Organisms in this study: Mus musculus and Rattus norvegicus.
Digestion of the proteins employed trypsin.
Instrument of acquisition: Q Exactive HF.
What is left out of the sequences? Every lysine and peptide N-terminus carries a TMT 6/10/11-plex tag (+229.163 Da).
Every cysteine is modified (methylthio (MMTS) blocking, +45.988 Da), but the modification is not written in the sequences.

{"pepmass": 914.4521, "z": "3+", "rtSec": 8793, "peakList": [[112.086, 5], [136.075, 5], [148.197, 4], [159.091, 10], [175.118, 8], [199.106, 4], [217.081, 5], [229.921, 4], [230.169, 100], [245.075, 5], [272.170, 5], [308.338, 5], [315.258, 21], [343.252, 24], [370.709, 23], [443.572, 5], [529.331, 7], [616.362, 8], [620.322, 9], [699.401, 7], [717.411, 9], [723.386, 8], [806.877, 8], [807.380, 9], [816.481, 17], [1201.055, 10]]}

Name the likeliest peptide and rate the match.
IWSTVPTDEEDEIQEPTNRPR, probability 99%

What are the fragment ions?
immonium R-NH3 = 112.086, immonium W = 159.091, y1 = 175.118, internal PT = 199.106, internal TD = 217.081, tag ion = 230.169, internal DE = 245.075, y2 = 272.170, a1 = 315.258, b1 = 343.252, y6^2 = 370.709, b2 = 529.331, b3 = 616.362, y10^2 = 620.322, b4-H2O = 699.401, b4 = 717.411, y6-NH3 = 723.386, y13^2 = 806.877, y13^2+i = 807.380, b5 = 816.481

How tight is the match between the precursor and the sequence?
Theoretical m/z 914.4575; mass error -5.9 ppm.

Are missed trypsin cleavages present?
Missed cleavages: none.

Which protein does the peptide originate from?
Ribosome biogenesis protein WDR12 (Wdr12, P61480, Rattus norvegicus), residues 215 to 235.